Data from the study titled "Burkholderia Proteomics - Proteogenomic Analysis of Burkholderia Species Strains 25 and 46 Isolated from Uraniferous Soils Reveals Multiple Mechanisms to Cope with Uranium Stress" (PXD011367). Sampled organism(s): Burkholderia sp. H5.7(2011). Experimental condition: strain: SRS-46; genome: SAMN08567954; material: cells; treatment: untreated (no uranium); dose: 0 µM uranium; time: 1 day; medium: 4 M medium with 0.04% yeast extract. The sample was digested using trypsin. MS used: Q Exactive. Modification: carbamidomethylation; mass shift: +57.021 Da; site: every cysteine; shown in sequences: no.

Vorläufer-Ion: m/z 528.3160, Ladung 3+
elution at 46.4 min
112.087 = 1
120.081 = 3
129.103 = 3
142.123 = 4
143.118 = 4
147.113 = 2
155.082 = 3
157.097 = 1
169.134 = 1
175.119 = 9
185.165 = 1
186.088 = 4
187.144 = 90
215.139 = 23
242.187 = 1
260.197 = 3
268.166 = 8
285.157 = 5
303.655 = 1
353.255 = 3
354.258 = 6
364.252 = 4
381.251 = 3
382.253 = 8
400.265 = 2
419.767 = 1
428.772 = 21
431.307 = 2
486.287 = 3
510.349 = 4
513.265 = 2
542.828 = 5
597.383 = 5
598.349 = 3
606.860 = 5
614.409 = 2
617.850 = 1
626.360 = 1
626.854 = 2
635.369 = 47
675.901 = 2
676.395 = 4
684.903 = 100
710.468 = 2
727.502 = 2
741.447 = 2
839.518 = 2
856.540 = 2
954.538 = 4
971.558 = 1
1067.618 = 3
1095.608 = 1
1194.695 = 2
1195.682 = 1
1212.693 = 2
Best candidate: TIVGQLDELGLLRR [firm, 99%]
Formula: C69H123N21O21; Explained intensity: 85%; Bond coverage: 10 of 13; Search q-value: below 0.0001
Peak annotations: 175.119 y1, 614.409 y5, 727.502 y6, 364.252 y6 2+, 856.540 y7, 428.772 y7 2+, 971.558 y8, 486.287 y8 2+, 542.828 y9 2+, 606.860 y10 2+, 635.369 y11 2+, 684.903 y12 2+, 741.447 y13 2+, 215.139 b2, 597.383 y5-NH3, 710.468 y6-NH3, 839.518 y7-NH3, 419.767 y7-H2O 2+, 954.538 y8-NH3, 1067.618 y9-NH3, 1194.695 y10-H2O, 1195.682 y10-NH3, 598.349 y10-NH3 2+, 626.360 y11-H2O 2+, 626.854 y11-NH3 2+, 675.901 y12-H2O 2+, 676.395 y12-NH3 2+, 187.144 a2, 129.103 int VG-CO, 157.097 int VG, 186.088 int GQ, 285.157 int VGQ, 112.087 imm(R-NH3)